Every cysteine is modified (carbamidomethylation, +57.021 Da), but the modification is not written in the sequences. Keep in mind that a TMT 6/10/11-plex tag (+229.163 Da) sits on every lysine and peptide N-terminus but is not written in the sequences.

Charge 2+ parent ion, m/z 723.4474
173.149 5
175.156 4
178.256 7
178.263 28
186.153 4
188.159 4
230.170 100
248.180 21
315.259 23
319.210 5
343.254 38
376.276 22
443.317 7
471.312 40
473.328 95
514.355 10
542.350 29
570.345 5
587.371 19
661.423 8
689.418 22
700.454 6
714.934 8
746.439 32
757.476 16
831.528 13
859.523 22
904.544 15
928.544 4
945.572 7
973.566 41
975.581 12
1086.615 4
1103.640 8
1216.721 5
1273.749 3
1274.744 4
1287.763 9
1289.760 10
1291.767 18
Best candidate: LQAFGLNPK
Posterior probability: 99%
PTMs: only the fixed ones; Theoretical neutral mass: 1444.8808 Da; Error: -0.4 ppm; Share of listed intensity explained: 82%; Observed mass: 1444.880 Da; Residues the ladder does not order: none
Fragment annotation:
intact tag: 230.170
a1: 315.259
b1: 343.254
y1: 376.276
a2: 443.317
b2: 471.312
y2: 473.328
a3: 514.355
b3: 542.350
y3-NH3: 570.345
y3: 587.371
a4: 661.423
b4: 689.418
y4: 700.454
precursor-NH3++: 714.934
b5: 746.439
y5: 757.476
a6: 831.528
b6: 859.523
y6: 904.544
a7: 945.572
b7: 973.566
y7: 975.581
y8-NH3: 1086.615
y8: 1103.640

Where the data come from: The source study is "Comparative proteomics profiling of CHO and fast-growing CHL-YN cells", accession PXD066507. The sample under study is from Cricetulus griseus. RIPA lysis, DTT/iodoacetamide, SP3 cleanup, on-bead trypsin digestion, TMT10plex labelling, pooling, basic reversed-phase fractionation into 24 fractions; nanoLC C18 90 min gradient, Orbitrap Fusion Lumos, data-dependent top-15 HCD MS2. Recorded for this sample: tmt channels: CHO-K1-IgG cells, CHL-YN-IgG cells, lung tissue (triplicates); fraction: 23. Digestion was done with trypsin. Measured on Orbitrap Fusion Lumos (HCD).